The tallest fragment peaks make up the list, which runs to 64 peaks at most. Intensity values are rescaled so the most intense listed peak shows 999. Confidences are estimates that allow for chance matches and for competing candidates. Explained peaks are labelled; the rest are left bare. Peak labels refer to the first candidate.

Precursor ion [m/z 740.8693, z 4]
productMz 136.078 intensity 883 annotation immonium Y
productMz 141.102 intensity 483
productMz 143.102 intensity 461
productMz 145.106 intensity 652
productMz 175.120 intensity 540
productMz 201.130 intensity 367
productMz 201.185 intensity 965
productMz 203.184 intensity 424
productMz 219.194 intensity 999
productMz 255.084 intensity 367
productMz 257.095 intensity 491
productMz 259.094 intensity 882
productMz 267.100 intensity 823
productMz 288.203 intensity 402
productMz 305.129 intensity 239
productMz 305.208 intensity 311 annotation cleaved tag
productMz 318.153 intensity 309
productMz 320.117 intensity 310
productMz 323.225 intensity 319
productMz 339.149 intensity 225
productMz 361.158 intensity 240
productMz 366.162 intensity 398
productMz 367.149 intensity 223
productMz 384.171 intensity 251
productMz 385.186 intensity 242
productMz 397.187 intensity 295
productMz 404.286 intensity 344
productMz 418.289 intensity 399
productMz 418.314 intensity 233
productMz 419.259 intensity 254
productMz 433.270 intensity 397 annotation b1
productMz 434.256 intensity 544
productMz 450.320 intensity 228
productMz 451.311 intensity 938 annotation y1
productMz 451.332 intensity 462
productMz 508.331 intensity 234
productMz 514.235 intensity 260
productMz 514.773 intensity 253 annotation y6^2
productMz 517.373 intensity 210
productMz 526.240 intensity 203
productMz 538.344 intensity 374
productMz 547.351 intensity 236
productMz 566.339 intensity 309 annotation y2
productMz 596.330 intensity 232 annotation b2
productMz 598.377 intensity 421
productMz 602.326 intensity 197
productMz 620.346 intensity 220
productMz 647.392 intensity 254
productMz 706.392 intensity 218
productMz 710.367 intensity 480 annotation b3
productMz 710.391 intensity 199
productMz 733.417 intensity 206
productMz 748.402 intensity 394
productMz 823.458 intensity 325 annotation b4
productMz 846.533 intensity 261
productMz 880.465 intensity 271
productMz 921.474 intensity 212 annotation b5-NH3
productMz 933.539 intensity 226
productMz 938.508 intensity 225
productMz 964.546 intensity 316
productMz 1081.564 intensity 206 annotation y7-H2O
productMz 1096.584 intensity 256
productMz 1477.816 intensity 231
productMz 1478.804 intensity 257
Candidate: (itraq8)-QYNLDNTIDGFYIAPAFM(ox)DK(itraq8)
Confidence: 0.90
Lower-ranked matches: none close
Modifications: an iTRAQ 8-plex tag on the N-terminus, oxidation on M18 and an iTRAQ 8-plex tag on K20
Intensity explained: 19%
Bonds covered: 7 of 19
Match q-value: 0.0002
Measured neutral mass: 2959.448 Da

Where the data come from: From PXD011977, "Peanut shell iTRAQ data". The sample was sourced from Arachis hypogaea. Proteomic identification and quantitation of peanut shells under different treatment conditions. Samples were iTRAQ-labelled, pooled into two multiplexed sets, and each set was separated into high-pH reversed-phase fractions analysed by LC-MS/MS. Sample conditions: run type: fraction series; material: shell; extract: high-pH reversed-phase peptide fraction; itraq channels: mixed treatment conditions. enzyme=trypsin. The peptides were measured on TripleTOF 5600.